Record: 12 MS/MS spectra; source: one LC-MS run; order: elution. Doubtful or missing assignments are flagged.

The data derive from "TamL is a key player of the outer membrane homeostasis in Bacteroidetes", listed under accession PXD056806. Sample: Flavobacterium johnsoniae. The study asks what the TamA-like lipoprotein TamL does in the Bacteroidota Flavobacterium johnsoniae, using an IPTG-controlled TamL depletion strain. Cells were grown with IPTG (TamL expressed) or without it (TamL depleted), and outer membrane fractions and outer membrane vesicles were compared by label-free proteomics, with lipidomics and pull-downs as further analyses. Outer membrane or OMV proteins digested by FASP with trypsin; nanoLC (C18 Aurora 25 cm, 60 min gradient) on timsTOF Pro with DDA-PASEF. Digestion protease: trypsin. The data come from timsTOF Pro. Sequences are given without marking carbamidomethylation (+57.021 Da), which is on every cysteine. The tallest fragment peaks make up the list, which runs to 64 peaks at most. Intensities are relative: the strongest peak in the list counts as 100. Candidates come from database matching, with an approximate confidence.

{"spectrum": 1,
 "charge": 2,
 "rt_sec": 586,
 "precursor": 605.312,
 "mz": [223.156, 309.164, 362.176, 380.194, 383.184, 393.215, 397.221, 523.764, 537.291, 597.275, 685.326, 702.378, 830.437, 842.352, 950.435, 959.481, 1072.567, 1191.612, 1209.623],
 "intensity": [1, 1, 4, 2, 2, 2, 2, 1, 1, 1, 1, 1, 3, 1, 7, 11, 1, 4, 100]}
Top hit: none found
Observed mass: 1208.609 Da

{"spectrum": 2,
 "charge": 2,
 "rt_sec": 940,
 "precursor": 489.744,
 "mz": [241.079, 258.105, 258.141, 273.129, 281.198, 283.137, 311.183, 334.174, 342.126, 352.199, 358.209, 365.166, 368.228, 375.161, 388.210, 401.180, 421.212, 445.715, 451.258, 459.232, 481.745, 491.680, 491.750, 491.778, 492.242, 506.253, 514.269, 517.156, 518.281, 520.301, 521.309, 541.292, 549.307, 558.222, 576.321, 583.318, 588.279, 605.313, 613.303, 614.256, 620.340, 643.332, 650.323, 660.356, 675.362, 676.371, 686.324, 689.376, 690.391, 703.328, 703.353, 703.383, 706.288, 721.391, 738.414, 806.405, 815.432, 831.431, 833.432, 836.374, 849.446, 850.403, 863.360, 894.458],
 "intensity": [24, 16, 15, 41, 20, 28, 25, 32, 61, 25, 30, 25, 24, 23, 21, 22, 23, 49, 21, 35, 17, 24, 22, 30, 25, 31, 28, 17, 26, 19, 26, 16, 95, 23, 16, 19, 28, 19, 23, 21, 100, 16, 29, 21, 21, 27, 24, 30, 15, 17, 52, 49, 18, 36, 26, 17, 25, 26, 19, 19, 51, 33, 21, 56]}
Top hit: none found
Observed mass: 977.473 Da

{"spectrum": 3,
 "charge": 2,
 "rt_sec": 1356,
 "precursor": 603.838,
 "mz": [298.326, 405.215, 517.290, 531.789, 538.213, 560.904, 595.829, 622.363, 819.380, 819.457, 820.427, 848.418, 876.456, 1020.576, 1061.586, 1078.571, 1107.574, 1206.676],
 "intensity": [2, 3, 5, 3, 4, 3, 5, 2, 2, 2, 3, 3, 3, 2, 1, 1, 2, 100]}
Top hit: no reliable match
Observed mass: 1205.661 Da

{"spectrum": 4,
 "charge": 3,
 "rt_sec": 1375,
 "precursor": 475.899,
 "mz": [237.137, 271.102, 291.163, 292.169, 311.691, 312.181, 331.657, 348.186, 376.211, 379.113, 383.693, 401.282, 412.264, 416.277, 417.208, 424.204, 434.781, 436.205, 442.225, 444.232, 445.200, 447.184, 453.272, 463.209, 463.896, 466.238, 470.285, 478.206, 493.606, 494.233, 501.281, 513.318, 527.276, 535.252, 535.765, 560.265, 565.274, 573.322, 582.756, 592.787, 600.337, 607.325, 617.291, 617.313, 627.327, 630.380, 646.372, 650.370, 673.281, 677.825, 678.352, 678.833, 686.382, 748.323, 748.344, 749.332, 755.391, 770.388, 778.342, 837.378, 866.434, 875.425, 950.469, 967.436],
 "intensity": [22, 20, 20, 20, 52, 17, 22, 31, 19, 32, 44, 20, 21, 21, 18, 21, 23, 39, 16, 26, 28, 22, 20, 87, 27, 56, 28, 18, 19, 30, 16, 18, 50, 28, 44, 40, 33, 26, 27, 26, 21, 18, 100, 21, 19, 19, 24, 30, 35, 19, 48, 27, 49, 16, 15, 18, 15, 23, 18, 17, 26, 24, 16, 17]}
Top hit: no reliable match
Observed mass: 1424.675 Da

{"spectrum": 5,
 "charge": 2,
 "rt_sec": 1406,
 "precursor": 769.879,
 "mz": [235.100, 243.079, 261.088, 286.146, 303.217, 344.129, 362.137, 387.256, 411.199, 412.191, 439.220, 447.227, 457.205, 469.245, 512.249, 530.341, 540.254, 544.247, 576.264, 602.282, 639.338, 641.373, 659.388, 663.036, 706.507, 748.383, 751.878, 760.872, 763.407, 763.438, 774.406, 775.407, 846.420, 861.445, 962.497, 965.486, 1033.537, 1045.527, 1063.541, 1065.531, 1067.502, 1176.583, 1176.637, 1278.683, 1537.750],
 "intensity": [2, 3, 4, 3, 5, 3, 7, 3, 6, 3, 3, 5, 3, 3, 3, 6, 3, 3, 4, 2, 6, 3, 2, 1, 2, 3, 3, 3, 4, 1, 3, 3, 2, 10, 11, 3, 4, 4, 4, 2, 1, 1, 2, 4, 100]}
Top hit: EMTLTTSDEQVRK at M+1 (probable, 90%)
Observed mass: 1537.743 Da (M+1 peak)
Order taken from the database: E1-M2, Q10-V11, R12-K13
What each peak is:
m/z 303.217: y2
m/z 530.341: y4
m/z 659.388: y5
m/z 774.406: y6
m/z 861.445: y7
m/z 962.497: y8
m/z 1063.541: y9
m/z 1176.637: y10
m/z 639.338: y11^2
m/z 261.088: b2
m/z 362.137: b3
m/z 576.264: b5
m/z 641.373: y5-H2O
m/z 1045.527: y9-H2O
m/z 243.079: b2-H2O
m/z 344.129: b3-H2O
m/z 457.205: b4-H2O
m/z 760.872: precursor-NH3^2
m/z 1537.750: precursor
m/z 447.227: int. MTLT
m/z 775.407: y6 iso1

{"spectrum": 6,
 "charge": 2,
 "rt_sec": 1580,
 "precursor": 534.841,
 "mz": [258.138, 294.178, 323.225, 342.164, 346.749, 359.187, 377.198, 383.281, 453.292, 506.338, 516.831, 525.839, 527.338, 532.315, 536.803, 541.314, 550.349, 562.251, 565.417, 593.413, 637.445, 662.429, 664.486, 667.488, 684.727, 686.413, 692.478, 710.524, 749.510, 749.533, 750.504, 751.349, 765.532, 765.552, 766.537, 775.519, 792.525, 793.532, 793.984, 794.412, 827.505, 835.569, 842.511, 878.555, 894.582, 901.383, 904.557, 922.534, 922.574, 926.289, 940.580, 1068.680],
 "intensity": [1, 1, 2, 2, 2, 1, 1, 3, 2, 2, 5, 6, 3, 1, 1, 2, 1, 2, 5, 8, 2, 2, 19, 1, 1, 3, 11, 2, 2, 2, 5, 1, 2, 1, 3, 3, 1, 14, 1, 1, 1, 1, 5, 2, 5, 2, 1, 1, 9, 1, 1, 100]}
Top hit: not identified
Observed mass: 1067.667 Da

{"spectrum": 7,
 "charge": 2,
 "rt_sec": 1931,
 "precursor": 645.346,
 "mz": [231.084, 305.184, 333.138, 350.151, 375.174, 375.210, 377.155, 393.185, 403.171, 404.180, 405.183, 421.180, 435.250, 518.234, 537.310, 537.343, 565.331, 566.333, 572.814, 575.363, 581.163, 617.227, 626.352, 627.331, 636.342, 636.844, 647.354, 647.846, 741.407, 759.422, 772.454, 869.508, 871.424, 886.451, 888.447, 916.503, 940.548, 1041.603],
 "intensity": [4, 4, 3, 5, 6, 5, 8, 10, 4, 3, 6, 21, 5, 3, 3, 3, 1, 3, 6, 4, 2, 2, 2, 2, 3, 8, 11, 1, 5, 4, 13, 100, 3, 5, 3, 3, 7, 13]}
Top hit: none found
Observed mass: 1288.677 Da

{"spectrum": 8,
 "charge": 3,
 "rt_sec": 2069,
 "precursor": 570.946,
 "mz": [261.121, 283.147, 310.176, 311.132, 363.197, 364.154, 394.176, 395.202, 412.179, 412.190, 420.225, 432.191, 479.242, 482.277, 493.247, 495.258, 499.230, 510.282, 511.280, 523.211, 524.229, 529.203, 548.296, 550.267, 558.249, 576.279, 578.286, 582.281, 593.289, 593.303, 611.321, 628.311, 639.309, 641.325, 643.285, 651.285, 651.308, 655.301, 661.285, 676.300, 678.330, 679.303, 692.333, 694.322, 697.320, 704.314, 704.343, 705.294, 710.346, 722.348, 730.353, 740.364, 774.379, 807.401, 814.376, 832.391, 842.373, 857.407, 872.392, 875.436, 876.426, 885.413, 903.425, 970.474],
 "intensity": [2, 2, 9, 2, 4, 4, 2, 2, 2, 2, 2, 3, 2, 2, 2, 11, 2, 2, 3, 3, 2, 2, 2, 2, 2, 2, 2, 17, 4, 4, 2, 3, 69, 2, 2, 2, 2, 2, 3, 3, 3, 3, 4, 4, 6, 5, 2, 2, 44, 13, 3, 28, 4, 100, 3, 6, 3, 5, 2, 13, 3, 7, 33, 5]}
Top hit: no reliable match
Observed mass: 1709.816 Da
A peptide near this m/z would explain some peaks: AKYFTEYPAGSGQYK, 3+, precursor 570.61. Ions: y2 310.176, y4 495.258, b5 611.321, y6 639.309, y7 710.346, b6 740.364, y8 807.401, b7 903.425

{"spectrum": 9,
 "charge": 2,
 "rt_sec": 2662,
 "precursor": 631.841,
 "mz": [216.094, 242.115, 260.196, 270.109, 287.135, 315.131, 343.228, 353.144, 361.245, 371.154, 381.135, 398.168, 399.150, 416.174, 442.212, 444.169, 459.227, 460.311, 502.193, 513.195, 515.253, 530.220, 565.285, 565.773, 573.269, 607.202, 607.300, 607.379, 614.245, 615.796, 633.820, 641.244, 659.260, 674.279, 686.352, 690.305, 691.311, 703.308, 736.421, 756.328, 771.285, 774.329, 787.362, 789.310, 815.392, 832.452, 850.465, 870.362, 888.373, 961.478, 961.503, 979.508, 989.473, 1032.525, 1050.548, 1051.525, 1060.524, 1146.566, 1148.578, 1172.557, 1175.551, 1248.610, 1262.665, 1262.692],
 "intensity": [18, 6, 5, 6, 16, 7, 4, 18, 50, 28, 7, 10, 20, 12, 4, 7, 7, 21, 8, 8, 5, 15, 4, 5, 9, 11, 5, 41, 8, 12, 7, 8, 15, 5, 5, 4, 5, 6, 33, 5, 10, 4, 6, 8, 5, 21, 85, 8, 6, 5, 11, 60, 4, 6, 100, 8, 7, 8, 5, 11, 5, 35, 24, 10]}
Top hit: no confident match
Observed mass: 1261.667 Da

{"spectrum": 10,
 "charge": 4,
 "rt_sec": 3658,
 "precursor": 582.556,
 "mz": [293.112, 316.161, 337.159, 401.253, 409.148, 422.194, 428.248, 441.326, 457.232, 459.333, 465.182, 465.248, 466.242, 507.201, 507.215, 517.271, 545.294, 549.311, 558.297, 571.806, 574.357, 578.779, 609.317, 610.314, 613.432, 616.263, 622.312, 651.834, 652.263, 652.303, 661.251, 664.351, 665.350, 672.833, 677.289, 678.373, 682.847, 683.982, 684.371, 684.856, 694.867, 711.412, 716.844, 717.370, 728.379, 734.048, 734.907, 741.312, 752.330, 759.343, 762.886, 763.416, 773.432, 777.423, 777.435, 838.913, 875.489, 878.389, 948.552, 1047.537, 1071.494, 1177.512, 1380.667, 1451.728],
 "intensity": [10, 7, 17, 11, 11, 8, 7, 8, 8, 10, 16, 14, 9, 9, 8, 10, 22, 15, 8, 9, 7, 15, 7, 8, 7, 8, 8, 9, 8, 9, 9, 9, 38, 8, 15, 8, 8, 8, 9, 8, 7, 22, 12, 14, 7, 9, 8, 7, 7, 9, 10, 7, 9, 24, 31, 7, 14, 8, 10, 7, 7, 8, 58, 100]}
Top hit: WEGLSHQKIGEDLGISTETVK (uncertain, 50%); anything else (uncertain, 50%)
Observed mass: 2326.195 Da
What each peak is:
m/z 664.351: y6
m/z 777.435: y7
m/z 1380.667: b12

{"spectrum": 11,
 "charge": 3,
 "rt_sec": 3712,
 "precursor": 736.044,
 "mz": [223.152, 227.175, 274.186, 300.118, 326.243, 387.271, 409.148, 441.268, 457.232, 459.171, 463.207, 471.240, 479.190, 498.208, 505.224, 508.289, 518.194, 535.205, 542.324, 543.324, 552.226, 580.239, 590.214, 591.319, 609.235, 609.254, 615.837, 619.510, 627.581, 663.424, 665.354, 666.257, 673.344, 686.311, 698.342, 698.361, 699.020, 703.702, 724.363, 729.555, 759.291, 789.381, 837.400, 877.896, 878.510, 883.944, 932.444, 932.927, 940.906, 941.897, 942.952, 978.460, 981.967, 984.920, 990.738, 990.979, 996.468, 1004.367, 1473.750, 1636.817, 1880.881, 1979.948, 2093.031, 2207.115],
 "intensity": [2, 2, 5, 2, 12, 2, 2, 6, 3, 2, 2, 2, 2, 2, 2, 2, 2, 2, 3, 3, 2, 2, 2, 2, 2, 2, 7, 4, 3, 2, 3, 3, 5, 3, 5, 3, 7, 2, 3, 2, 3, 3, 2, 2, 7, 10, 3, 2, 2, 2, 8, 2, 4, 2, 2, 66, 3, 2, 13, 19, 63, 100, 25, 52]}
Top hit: none found
Observed mass: 2205.110 Da

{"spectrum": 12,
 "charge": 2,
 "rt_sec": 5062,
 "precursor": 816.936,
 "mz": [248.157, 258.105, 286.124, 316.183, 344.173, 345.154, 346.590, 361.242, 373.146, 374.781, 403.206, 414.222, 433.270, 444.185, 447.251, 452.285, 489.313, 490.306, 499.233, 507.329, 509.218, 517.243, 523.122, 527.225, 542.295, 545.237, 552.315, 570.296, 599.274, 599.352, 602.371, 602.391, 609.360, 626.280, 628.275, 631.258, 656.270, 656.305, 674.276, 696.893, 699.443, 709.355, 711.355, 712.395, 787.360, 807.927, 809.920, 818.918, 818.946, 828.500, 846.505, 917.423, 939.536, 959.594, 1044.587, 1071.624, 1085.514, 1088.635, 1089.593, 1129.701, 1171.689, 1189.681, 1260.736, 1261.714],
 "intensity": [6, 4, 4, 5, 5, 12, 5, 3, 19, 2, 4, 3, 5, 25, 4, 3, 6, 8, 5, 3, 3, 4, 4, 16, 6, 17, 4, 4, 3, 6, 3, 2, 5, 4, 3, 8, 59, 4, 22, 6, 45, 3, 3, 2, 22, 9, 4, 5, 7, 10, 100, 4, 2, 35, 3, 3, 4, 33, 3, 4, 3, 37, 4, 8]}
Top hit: unassigned
Observed mass: 1631.857 Da